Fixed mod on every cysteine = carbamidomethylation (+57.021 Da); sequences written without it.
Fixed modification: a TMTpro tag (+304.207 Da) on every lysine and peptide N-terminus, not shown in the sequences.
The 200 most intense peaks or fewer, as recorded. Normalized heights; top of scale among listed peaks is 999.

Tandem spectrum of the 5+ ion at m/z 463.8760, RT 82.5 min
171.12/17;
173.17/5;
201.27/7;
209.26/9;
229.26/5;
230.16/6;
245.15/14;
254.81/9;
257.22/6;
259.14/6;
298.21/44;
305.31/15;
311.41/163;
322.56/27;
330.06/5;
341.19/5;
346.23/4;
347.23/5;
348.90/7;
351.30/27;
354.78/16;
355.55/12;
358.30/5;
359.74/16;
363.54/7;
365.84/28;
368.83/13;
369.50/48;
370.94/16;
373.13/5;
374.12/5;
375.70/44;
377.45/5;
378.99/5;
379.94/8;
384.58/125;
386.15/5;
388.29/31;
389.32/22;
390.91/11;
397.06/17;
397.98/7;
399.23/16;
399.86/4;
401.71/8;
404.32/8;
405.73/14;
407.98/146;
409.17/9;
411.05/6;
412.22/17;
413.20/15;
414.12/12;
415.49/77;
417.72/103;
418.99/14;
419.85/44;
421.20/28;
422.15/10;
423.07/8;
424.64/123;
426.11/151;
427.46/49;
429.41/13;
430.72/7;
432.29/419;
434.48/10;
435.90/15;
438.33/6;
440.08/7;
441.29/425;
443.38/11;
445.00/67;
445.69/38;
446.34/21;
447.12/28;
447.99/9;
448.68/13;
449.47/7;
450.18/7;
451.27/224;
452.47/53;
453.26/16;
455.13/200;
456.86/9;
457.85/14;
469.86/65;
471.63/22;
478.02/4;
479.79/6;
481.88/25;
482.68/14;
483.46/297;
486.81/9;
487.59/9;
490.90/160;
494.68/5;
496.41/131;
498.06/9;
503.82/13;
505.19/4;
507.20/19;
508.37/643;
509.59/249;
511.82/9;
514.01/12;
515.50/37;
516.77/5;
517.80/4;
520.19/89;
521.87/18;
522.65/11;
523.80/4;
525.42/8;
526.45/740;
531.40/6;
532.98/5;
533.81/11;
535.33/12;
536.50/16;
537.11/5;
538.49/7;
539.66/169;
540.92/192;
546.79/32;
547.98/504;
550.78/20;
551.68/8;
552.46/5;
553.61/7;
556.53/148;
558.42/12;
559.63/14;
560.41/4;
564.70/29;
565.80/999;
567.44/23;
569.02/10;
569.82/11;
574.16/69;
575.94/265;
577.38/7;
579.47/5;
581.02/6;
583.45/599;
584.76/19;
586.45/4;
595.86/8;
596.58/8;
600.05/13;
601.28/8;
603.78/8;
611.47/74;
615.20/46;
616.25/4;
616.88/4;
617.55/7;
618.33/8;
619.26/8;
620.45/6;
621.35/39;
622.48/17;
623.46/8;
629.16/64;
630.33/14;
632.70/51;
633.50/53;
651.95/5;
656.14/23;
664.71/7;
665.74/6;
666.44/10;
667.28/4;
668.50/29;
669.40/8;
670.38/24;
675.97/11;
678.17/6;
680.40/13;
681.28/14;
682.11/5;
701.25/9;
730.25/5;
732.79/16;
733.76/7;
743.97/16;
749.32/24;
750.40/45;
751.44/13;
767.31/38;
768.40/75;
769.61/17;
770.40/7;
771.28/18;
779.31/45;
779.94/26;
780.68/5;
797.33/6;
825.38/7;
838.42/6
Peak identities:
  451.27 y1
  508.37 y2
  621.35 y3
  311.41 y3^2+
  490.90 y6^2+
  526.45 y7^2+
  575.94 y8^2+
  384.58 y8^3+
  611.47 y9^2+
  407.98 y9^3+
  426.11 b2^2+
  547.98 b4^2+
  583.45 b5^2+
  668.50 b7^2+
  565.80 b10^3+
  483.46 b3^2+ or y11-H2O^3+
  622.48 y3 iso1
Shortlist:
- KLDEAVAEAHLGK with a sodium ion in place of a proton (+21.982 Da); the site is not settled (90%)
Measured neutral mass: 2314.344 Da

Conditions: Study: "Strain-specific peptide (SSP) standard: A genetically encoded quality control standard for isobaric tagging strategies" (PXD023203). The sample originates from Mus musculus. Experimental condition: material: liver; mixed channels: liver from 8 mouse strains (129S1/SvImJ, A/J, C57BL/6J, CAST/EiJ, NOD/ShiLtJ, NZO/HlLtJ, PWK/PhJ, WSB/EiJ). Protease: trypsin. The spectra come from Orbitrap Eclipse, and fragmentation was by CID. Fragment tolerance: 0.5 m/z.